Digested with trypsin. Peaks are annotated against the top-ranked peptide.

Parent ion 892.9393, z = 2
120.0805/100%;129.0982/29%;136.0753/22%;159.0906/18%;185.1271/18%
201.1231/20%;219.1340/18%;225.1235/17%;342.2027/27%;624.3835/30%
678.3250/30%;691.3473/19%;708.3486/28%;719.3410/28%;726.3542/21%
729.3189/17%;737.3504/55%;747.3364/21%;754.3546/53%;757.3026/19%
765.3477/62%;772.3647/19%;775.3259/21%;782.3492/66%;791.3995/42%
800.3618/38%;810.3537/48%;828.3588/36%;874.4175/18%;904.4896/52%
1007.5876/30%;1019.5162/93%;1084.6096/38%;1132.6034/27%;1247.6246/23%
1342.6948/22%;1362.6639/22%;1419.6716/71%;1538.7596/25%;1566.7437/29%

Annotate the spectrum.
y2 +LS 219.13
b5 678.33
b6 +L 791.40
b7 +L 904.49
b8 +D 1019.52
b9 +I 1132.60
b10 +D 1247.62
b11 +D 1362.66
b12 +G 1419.67
b13 +F 1566.74
y2-H2O 201.12
int LLD 342.20
immonium F 120.08
immonium Y 136.08

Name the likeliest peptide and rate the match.
RTEYQLLDIDDGFLS
P(correct): 99%

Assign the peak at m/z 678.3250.
m/z 678.3250 = b5; the first 5 residues (RTEYQ), charge 1+.